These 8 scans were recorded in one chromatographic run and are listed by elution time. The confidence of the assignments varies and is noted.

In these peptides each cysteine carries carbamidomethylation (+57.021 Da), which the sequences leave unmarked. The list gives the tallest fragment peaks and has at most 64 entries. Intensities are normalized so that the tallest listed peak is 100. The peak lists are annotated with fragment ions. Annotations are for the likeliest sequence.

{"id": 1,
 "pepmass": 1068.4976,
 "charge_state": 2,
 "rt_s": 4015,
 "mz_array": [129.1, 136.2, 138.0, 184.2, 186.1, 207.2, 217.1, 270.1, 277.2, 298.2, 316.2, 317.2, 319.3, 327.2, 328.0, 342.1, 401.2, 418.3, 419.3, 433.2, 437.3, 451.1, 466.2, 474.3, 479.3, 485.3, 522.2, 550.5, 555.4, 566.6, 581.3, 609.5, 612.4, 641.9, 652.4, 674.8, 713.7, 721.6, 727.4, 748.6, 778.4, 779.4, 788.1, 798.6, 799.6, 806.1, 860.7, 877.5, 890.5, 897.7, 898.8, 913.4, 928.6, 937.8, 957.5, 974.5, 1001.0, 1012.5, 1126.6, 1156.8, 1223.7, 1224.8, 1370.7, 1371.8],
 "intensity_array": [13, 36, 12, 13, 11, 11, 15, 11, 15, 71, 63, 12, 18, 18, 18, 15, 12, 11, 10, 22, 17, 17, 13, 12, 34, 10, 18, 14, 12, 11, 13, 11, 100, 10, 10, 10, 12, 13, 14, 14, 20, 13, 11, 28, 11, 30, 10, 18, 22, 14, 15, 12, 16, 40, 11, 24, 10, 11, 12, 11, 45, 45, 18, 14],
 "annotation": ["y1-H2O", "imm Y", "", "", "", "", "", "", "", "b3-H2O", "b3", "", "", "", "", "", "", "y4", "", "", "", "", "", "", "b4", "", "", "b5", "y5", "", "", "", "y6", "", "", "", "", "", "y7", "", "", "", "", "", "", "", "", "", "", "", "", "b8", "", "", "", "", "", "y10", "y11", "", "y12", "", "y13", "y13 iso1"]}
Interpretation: DSIYASEFPNDVADGHASLK (prob. 99%)
Mass error: -0.0 ppm; Bonds covered: 11 of 19; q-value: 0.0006; Organism: Fusarium oxysporum; Order taken from the database: D1-I3, S6-E7, D11-A13, A17-K20

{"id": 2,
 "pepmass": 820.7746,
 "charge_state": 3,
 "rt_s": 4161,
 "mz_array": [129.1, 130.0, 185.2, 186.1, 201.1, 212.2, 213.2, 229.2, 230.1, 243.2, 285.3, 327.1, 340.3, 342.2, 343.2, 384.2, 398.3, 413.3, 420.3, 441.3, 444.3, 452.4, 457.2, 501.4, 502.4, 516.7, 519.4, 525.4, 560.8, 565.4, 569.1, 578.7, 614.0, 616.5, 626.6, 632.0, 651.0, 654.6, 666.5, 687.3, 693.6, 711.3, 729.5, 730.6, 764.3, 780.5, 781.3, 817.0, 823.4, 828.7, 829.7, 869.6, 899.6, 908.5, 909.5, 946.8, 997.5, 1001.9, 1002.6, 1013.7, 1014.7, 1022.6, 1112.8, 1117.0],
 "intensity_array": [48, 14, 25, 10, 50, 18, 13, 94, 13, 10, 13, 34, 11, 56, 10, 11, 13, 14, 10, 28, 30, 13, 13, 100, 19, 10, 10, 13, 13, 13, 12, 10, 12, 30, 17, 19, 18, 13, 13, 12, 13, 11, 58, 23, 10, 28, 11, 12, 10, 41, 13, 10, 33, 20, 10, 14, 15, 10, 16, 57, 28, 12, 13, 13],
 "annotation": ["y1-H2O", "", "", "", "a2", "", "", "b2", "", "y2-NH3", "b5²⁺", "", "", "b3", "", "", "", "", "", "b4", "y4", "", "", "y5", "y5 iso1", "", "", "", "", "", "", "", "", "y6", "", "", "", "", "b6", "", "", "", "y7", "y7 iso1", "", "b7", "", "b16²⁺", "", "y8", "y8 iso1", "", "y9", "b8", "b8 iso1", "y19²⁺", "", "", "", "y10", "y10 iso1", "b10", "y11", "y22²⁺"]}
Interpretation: VELVKPNQGGPNDVNAVLDGPSLK (prob. 99%)
Mass error: -0.0 ppm; Bonds covered: 16 of 23; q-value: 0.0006; Organism: Fusarium oxysporum; Order taken from the database: V1-E2, P11-D13, P21-K24

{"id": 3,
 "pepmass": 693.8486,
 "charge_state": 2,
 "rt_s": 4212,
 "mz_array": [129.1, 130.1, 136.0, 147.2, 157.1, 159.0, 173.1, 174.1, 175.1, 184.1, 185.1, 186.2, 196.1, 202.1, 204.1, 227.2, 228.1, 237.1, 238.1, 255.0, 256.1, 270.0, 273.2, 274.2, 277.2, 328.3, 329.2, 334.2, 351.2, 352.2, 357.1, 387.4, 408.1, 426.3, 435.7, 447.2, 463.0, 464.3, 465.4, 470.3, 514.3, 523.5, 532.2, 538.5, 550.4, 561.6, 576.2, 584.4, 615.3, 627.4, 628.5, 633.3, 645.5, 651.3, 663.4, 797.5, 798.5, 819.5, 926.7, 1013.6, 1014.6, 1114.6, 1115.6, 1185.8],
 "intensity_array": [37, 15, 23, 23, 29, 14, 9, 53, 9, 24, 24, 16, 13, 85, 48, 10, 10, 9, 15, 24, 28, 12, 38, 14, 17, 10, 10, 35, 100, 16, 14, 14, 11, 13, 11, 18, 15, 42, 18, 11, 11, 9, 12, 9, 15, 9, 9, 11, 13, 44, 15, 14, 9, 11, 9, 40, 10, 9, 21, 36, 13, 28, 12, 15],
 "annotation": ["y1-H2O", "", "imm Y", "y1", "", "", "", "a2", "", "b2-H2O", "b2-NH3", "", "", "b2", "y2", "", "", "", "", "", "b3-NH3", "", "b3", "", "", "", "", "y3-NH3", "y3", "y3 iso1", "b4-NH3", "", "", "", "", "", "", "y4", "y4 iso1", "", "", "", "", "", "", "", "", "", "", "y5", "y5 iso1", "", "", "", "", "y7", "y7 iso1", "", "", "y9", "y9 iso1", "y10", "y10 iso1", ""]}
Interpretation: NSATSEGLYIFGK (prob. 99%)
Mass error: -0.0 ppm; Bonds covered: 9 of 12; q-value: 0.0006; Organism: Fusarium oxysporum; Order taken from the database: N1-S2, S5-E6, G7-L8

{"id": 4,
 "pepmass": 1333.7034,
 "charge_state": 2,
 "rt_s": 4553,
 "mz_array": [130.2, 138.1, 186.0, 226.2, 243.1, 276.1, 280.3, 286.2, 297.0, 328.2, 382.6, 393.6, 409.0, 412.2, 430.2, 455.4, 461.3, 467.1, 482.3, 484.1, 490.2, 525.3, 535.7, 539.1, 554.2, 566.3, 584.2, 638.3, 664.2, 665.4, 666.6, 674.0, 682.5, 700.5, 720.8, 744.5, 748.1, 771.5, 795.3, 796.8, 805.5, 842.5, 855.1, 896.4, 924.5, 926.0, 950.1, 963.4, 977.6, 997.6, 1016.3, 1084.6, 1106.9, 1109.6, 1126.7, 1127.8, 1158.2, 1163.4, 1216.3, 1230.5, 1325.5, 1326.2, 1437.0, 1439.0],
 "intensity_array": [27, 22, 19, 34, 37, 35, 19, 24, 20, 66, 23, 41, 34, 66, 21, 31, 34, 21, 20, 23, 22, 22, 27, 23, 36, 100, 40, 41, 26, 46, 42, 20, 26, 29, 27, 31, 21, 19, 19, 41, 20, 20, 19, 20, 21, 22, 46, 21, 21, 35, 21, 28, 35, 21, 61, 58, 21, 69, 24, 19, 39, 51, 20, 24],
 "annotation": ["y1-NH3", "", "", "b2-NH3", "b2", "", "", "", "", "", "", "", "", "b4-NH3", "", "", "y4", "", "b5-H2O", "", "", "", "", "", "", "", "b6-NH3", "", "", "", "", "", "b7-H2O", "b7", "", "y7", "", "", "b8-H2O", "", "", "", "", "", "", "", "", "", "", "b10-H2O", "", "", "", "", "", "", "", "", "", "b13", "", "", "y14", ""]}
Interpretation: QNGEATVISDGGTPLTPNGIALVADKK (prob. 60%)

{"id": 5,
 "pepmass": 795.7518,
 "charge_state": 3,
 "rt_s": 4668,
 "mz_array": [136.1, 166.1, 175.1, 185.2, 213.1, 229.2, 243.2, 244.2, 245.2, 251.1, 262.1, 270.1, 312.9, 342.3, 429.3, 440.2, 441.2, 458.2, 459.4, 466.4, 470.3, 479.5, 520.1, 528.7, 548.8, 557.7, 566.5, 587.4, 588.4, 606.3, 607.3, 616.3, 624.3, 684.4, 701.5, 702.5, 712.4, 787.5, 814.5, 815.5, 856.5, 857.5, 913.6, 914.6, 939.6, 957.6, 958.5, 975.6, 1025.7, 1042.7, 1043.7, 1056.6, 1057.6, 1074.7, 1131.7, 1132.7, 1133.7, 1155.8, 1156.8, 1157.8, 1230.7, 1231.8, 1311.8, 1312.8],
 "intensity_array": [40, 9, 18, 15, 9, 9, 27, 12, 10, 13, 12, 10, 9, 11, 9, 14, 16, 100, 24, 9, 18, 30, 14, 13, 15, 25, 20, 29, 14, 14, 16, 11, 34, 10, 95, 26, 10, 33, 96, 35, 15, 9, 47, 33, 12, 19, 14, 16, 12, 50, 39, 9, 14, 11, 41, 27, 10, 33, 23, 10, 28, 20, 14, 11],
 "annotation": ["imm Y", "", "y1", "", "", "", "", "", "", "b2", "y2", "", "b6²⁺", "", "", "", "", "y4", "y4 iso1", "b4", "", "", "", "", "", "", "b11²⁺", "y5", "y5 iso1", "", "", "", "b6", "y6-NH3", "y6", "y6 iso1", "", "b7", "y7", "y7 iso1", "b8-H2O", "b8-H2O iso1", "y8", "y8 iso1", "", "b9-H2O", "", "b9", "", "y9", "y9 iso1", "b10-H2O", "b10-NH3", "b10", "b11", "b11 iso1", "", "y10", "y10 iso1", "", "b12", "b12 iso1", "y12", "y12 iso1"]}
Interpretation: IHTNSAYSTVGVIEVLNEPVSR (prob. 99%)
Mass error: -0.0 ppm; Bonds covered: 16 of 21; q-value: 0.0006; Organism: Fusarium oxysporum; Order taken from the database: I1-H2, T3-N4, S5-A6, S8-T9, P19-V20

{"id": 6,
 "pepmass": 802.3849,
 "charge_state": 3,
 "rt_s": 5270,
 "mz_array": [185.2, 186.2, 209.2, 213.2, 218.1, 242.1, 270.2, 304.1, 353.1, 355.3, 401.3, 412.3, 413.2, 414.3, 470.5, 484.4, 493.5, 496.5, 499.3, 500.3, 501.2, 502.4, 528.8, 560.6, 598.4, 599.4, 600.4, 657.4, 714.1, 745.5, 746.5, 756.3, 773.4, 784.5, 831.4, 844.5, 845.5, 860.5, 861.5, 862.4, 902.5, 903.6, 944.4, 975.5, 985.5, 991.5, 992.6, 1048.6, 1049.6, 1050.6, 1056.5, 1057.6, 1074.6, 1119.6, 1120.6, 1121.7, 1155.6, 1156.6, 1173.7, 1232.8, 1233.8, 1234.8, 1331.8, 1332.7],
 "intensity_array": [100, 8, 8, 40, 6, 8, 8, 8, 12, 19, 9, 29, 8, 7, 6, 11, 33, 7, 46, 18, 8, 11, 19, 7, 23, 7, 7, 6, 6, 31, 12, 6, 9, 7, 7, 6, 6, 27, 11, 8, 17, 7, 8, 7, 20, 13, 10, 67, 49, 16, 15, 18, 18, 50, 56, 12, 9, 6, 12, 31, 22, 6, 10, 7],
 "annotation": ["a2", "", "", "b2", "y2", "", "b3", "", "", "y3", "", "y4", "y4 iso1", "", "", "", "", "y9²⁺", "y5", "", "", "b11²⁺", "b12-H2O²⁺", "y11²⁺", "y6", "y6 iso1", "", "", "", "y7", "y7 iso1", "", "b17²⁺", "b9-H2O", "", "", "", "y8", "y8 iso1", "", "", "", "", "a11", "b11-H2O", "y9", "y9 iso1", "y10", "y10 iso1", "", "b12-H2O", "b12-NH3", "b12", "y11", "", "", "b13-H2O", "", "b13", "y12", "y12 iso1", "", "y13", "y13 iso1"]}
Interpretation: VLGDDGSGTNSAVIAGMDFVSGHAK (prob. 99%)
Mass error: -0.0 ppm; Bonds covered: 15 of 24; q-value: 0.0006; Organism: Fusarium oxysporum; Order taken from the database: V1-L2, D4-S11, A24-K25

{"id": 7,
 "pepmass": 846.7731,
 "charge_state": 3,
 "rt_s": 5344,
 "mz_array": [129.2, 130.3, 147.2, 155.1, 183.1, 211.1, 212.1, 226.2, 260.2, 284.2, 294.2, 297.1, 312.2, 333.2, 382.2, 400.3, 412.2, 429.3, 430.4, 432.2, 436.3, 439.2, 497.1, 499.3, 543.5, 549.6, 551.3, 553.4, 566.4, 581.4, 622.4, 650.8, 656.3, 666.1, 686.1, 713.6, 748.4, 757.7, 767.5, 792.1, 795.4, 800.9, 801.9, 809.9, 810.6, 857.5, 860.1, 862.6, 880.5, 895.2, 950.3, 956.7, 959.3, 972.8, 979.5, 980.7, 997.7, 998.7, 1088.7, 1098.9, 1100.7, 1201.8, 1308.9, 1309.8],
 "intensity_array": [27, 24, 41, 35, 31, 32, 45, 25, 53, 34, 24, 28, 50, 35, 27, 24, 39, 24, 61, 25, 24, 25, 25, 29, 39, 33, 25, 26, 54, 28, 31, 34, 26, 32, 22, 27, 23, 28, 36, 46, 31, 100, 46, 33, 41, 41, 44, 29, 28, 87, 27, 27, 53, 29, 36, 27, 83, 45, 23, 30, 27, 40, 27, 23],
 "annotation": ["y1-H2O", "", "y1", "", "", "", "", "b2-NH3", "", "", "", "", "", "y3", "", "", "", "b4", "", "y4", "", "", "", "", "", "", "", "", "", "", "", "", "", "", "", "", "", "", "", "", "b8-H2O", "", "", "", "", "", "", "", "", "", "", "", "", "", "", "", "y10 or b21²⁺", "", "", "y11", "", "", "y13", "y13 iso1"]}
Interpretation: QNGEATVISDGGTPLTPNGIALVADK (prob. 90%)
Mass error: +0.1 ppm; Bonds covered: 6 of 25; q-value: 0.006; Organism: Fusarium oxysporum; Order taken from the database: Q1-E4, A5-T13, P14-L15, T16-L22, A24-D25

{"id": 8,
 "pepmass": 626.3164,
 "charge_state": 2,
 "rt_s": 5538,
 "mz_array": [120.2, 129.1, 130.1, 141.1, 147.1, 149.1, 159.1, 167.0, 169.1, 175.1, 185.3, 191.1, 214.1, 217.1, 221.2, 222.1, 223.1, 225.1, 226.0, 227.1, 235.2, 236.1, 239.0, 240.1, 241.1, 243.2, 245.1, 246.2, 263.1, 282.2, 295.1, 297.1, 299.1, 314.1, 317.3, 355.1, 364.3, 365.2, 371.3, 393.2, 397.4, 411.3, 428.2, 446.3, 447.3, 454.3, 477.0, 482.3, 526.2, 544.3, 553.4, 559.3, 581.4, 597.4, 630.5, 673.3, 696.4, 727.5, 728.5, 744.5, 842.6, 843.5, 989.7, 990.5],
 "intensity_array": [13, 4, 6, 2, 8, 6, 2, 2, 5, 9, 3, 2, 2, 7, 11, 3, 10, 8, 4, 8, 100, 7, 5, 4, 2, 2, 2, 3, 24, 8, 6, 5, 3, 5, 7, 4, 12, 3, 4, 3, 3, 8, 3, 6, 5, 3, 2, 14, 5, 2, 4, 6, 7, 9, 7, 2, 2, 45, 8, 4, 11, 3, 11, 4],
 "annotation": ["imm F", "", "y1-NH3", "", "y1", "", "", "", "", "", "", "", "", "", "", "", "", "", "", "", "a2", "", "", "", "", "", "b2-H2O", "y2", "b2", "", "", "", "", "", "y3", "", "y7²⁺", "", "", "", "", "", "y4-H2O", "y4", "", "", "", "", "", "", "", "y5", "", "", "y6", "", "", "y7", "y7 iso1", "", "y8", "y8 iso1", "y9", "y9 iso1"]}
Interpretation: DFFDPALEAVK (prob. 99%)
Mass error: -0.0 ppm; Bonds covered: 9 of 10; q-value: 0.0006; Organism: Fusarium oxysporum; Order taken from the database: D1-F2

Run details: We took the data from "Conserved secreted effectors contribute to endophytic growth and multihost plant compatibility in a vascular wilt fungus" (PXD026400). Organism: Fusarium oxysporum f. sp. lycopersici 4287. Apoplastic fluid or culture filtrate concentrated on 3 kDa cutoff Amicon columns, separated by SDS-PAGE, gel pieces excised and in-gel trypsin digested; LC-MS/MS on LTQ Orbitrap Elite. The sample: strain: 4287; extract: secreted proteins, 3 kDa cutoff concentrate, in-gel trypsin digest. The digestion used trypsin. Instrument = LTQ Orbitrap Elite. The fragment scans are low resolution (about ±0.5 m/z).